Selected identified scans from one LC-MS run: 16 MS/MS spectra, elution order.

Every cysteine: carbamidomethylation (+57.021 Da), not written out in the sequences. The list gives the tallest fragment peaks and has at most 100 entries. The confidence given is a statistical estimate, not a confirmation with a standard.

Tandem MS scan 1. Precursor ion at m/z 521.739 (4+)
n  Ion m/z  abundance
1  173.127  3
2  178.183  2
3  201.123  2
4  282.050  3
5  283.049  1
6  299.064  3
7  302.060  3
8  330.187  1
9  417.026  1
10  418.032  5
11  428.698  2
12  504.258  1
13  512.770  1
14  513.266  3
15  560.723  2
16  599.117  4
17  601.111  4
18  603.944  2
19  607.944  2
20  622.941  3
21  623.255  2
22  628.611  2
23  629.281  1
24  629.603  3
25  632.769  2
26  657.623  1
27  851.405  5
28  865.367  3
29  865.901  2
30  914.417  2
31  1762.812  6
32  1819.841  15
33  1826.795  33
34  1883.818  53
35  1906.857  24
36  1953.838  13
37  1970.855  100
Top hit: ISGPDNHVM(ox)HESEKESSGK [0.90]
Interpreted peaks: 173.13 is a2, 201.12 is b2, 628.61 is y17(3+), 632.77 is y11(2+), 657.62 is y18(3+), 851.41 is y8, 865.37 is y15(2+), 1826.80 is y16, 1883.82 is y17, 1906.86 is y18-CH4SO, 1953.84 is y18-NH3, 1970.86 is y18

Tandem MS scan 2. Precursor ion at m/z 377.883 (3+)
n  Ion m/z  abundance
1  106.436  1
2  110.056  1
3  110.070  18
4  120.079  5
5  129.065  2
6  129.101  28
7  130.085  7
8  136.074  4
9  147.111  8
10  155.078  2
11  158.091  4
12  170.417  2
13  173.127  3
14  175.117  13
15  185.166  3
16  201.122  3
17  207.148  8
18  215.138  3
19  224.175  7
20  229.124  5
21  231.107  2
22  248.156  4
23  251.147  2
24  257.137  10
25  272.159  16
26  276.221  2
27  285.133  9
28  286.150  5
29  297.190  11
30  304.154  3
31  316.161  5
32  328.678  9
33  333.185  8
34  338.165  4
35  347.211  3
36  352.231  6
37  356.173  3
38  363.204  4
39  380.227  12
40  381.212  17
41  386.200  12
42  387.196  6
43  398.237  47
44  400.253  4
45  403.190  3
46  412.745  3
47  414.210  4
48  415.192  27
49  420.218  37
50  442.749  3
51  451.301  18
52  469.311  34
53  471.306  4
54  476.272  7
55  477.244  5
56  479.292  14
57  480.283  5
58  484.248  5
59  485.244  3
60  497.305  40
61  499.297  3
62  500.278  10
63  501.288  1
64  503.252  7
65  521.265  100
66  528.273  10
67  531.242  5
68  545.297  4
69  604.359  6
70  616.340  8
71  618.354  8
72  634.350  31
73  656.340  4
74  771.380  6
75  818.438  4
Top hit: REEIKDLTK [0.90]
Interpreted peaks: 129.10 is y1-H2O, 130.09 is y1-NH3, 147.11 is y1, 248.16 is y2, 286.15 is b2, 386.20 is b6(2+), 387.20 is a3, 415.19 is b3, 442.75 is b7(2+), 476.27 is y4, 500.28 is a4, 528.27 is b4, 604.36 is y5, 771.38 is b6

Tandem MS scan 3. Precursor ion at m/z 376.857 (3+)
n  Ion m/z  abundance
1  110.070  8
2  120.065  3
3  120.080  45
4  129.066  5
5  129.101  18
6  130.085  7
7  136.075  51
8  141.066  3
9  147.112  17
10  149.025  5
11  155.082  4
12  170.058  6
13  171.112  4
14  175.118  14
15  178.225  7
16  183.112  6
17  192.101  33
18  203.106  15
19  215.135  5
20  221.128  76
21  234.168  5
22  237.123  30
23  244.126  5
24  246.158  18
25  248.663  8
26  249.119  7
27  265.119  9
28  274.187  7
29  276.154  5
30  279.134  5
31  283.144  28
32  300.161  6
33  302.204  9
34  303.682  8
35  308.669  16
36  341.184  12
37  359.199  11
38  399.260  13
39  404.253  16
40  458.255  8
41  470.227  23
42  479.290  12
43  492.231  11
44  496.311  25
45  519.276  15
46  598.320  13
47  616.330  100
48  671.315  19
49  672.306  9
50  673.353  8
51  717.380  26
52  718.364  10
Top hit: TFYTPDKEK [0.99]
Interpreted peaks: 120.08 is immonium F, 129.10 is y1-H2O, 130.09 is y1-NH3, 136.08 is immonium Y, 147.11 is y1, 221.13 is a2, 237.12 is int YT-CO, 249.12 is b2, 265.12 is int YT, 276.15 is y2, 300.16 is y5-NH3(2+), 308.67 is y5(2+), 341.18 is int PDK, 359.20 is y6(2+), 404.25 is y3, 470.23 is int PDKE, 519.28 is y4, 598.32 is y5-H2O, 616.33 is y5, 717.38 is y6

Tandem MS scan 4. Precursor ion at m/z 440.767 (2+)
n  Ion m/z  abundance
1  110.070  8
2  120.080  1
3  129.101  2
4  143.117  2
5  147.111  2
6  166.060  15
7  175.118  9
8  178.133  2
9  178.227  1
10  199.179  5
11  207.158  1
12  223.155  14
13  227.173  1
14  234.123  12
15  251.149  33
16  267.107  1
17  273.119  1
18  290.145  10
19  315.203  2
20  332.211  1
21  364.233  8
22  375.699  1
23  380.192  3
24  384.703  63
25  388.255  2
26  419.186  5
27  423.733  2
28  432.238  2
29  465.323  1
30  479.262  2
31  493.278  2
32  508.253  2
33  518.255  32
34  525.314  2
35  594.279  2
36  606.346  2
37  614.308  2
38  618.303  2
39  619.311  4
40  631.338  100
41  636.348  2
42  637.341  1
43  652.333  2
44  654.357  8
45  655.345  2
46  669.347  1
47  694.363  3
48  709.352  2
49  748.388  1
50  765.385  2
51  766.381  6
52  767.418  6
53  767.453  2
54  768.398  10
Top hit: LLEHLQK [0.90]
Interpreted peaks: 110.07 is immonium H, 129.10 is y1-H2O, 147.11 is y1, 199.18 is a2, 227.17 is b2, 388.26 is y3, 493.28 is b4, 525.31 is y4, 636.35 is y5-H2O, 637.34 is y5-NH3, 654.36 is y5, 767.45 is y6
Probably co-isolated: IHLVEDR (2+, m/z 441.25): 175.12 is y1, 251.15 is b2, 290.15 is y2, 364.23 is b3, 419.19 is y3, 518.26 is y4, 631.34 is y5, 768.40 is y6

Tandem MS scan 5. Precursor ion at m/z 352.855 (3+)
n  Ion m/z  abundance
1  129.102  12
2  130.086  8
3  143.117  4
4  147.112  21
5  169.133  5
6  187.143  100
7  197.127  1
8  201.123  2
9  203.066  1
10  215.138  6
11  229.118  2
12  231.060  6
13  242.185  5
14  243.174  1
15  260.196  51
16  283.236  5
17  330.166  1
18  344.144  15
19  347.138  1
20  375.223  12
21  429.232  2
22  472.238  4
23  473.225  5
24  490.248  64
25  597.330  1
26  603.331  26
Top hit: M(ox)QALEALHK [0.85]
Interpreted peaks: 129.10 is y1-H2O, 130.09 is y1-NH3, 147.11 is y1, 347.14 is b3, 597.33 is y5

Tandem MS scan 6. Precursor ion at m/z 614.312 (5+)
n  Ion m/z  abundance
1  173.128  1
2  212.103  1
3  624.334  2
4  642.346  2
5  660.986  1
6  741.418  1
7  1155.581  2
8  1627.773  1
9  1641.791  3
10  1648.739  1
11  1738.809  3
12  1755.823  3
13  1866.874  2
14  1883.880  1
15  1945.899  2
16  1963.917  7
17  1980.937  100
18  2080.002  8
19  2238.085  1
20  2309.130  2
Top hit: ISSVSVSVASAVPQQQQQQHHQQHDSVK [0.90]
Interpreted peaks: 173.13 is a2, 642.35 is b7-H2O, 660.99 is y16(3+), 741.42 is b8-H2O, 1627.77 is y13, 1738.81 is y14-NH3, 1755.82 is y14, 1866.87 is y15-NH3, 1883.88 is y15, 1963.92 is y16-NH3, 1980.94 is y16, 2080.00 is y17, 2238.09 is y19, 2309.13 is y20

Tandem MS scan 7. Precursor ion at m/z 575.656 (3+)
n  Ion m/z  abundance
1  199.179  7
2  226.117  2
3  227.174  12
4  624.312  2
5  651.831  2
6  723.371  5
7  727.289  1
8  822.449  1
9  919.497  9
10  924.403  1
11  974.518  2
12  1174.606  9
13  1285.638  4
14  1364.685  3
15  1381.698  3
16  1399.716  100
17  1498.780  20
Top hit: LLVPQAEGEDELKKR [0.90]
Interpreted peaks: 199.18 is a2, 226.12 is int PQ, 227.17 is b2, 651.83 is y11(2+), 919.50 is b9-H2O, 974.52 is y8, 1174.61 is y10, 1285.64 is y11-NH3, 1381.70 is y12-H2O, 1399.72 is y12, 1498.78 is y13

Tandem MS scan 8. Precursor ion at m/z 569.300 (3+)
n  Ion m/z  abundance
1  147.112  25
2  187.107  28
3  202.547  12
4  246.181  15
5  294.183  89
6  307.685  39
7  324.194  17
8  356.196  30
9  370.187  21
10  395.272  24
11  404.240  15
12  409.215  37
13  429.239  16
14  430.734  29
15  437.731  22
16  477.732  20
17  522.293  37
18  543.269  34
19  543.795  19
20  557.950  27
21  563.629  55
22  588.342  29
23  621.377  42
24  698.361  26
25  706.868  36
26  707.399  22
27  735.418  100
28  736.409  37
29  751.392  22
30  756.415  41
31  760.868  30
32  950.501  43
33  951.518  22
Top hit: KRDEINSQNVIDFK [0.99]
Interpreted peaks: 147.11 is y1, 294.18 is y2, 370.19 is b6-NH3(2+), 409.22 is y3, 477.73 is b8-NH3(2+), 522.29 is y4, 543.27 is b9(2+), 563.63 is parent-NH3(3+), 621.38 is y5, 698.36 is b12-NH3(2+), 706.87 is b12(2+), 735.42 is y6, 756.42 is b6, 950.50 is y8

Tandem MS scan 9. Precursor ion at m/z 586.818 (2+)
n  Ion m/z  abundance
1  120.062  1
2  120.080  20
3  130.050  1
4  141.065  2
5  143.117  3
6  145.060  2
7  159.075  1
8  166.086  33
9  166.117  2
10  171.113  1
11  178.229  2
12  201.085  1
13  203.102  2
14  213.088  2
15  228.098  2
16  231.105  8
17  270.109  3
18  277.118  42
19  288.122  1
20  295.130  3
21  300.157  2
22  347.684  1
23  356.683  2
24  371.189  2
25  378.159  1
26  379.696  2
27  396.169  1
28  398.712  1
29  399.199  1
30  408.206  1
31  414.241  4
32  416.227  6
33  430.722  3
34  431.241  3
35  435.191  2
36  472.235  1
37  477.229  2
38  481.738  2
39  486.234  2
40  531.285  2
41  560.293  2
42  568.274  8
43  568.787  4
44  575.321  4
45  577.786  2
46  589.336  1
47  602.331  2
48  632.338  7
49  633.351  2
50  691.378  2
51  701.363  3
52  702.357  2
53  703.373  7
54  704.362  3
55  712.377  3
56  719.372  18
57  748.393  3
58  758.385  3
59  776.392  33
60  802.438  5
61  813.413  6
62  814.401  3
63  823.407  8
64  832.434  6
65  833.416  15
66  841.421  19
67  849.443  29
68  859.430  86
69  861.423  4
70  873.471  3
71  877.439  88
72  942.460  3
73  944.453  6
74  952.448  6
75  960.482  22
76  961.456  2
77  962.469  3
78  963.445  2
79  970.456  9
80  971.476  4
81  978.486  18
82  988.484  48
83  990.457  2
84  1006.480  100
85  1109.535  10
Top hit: GIEAVTADLQR [0.90]
Interpreted peaks: 143.12 is a2, 171.11 is b2, 300.16 is b3, 371.19 is b4, 531.29 is y4, 602.33 is y5, 703.37 is y6, 802.44 is y7, 873.47 is y8

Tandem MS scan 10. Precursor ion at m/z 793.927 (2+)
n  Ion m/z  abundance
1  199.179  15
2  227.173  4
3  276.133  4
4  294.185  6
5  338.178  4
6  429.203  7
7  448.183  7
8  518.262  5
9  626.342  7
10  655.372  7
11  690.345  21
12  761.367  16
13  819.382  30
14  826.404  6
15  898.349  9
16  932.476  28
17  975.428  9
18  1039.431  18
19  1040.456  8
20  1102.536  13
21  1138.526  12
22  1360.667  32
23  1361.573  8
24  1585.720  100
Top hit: IISGGGGLIEPEVM(ox)AK [0.90]
Interpreted peaks: 199.18 is a2, 227.17 is b2, 626.34 is y6-CH4SO, 655.37 is b8, 690.35 is y6, 819.38 is y7, 932.48 is y8, 1360.67 is y14

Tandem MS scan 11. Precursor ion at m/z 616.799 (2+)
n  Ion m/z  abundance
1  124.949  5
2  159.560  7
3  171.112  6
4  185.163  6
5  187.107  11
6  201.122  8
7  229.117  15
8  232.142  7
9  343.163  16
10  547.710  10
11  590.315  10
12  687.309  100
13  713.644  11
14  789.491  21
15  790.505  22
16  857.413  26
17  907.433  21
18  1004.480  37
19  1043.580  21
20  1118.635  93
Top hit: VEFGLPDQDGR [0.90]
Interpreted peaks: 171.11 is int GL, 201.12 is a2, 229.12 is b2, 232.14 is y2, 687.31 is y6, 857.41 is y8, 1004.48 is y9

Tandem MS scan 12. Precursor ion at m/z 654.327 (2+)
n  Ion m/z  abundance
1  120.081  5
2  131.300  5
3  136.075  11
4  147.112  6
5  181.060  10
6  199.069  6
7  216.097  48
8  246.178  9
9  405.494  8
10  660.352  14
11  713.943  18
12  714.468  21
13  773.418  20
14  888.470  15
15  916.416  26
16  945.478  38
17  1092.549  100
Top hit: SQFGDIAIDDVK [0.99]
Interpreted peaks: 120.08 is immonium F, 147.11 is y1, 199.07 is b2-NH3, 216.10 is b2, 246.18 is y2, 660.35 is y6, 888.47 is y8, 945.48 is y9, 1092.55 is y10

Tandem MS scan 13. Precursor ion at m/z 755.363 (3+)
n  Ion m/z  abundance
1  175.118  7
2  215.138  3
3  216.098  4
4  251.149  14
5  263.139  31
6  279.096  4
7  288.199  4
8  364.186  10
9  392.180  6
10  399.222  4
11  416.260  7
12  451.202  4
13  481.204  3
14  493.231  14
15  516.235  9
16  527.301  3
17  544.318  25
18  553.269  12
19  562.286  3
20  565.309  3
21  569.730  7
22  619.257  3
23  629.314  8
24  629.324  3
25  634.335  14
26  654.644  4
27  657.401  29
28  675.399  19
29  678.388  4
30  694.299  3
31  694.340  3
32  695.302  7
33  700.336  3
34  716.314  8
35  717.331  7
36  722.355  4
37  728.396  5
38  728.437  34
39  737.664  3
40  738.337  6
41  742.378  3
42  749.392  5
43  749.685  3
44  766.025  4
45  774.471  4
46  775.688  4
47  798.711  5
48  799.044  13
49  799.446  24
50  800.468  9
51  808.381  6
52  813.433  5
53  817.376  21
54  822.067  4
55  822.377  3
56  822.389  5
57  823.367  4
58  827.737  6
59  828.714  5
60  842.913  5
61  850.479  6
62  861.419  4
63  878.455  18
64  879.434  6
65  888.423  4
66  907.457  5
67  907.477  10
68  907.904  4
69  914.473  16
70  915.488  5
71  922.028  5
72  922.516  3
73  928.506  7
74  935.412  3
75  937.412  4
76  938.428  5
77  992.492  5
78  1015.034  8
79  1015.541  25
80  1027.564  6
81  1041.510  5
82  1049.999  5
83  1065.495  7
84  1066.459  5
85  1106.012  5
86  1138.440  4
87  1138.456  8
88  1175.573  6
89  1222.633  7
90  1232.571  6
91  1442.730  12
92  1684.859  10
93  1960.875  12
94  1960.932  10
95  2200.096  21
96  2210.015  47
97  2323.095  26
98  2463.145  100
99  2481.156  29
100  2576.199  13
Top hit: FGVM(ox)ENQSNDVLTAIIHGM(ox)R [0.90]
Interpreted peaks: 175.12 is y1, 451.20 is b4, 516.24 is y4, 629.31 is y5, 694.30 is b6, 749.69 is parent-NH3(3+), 813.43 is y7, 842.91 is y15(2+), 850.48 is y8-CH4SO, 907.46 is y16(2+), 914.47 is y8, 1027.56 is y9, 1050.00 is y19-H2O(2+), 1138.44 is b10, 1442.73 is y13, 1684.86 is y15, 1960.93 is y17

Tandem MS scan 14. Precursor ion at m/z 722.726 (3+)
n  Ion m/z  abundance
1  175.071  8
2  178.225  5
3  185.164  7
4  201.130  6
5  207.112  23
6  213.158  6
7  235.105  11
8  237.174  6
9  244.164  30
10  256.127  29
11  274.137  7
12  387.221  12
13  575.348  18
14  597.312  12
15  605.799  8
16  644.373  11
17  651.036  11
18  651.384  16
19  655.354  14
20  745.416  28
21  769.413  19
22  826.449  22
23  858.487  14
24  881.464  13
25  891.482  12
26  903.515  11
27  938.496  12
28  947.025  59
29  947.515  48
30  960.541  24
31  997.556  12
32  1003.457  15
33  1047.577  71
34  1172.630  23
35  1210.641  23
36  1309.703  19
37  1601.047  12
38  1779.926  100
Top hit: SSVIELDLHSNLLTATDIPK [0.99]
Interpreted peaks: 175.07 is b2, 185.16 is int VI-CO, 213.16 is int VI, 244.16 is y2, 256.13 is b3-H2O, 274.14 is b3, 387.22 is b4, 655.35 is y12(2+), 745.42 is y7, 769.41 is y14(2+), 858.49 is y8, 881.46 is y16-H2O(2+), 938.50 is y17-NH3(2+), 947.03 is y17(2+), 1172.63 is y11, 1309.70 is y12, 1779.93 is y16

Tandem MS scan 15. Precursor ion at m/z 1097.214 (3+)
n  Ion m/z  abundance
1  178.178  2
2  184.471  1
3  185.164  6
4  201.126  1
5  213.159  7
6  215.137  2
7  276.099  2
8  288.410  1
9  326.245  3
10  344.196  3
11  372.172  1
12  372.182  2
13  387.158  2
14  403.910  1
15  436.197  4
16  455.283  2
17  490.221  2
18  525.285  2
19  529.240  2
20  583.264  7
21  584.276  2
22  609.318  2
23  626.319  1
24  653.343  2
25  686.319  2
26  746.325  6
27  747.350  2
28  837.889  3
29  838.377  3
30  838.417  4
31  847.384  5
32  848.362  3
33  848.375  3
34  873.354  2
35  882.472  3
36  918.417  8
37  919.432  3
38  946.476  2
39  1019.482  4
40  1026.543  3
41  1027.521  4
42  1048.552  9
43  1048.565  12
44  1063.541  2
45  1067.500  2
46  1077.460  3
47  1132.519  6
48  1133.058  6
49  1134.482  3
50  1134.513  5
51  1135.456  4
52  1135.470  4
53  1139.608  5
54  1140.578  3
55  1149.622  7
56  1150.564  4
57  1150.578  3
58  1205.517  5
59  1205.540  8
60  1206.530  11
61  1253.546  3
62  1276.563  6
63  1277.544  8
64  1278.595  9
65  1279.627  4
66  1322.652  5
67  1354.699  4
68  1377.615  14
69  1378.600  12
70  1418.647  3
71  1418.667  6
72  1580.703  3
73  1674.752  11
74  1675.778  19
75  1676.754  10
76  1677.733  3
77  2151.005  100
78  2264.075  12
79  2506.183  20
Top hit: LVIEESLNQLPYTHCDVETPTGAIYEGLK [0.90]
Interpreted peaks: 185.16 is a2, 213.16 is b2, 326.25 is b3, 455.28 is b4, 609.32 is y5, 653.34 is b6-H2O, 1026.54 is b9, 1048.57 is y10, 1067.50 is y19-NH3(2+), 1149.62 is y11, 2151.01 is y19, 2264.08 is y20, 2506.18 is y22

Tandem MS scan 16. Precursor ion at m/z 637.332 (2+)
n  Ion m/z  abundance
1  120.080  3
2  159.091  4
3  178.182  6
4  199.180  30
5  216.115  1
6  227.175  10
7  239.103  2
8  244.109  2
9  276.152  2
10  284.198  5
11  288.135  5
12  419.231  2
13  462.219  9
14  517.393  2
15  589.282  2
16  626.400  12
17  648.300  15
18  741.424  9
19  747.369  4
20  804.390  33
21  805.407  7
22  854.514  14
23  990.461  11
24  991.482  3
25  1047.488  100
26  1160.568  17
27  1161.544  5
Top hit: ILGWGVWGEEK [0.99]
Interpreted peaks: 159.09 is immonium W, 199.18 is a2, 216.12 is int GW-CO, 227.18 is b2, 244.11 is int GW, 276.15 is y2, 284.20 is b3, 462.22 is y4, 648.30 is y5, 747.37 is y6, 804.39 is y7, 990.46 is y8, 1047.49 is y9, 1160.57 is y10

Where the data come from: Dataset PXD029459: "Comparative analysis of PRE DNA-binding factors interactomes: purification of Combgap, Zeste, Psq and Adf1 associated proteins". In terms of species, the sample is from Drosophila melanogaster. The sample: strain: S2 cells; material: nuclear extract; extract: immunoprecipitation eluate. Protease used: trypsin. The experiment used Orbitrap Fusion Lumos as its mass spectrometer.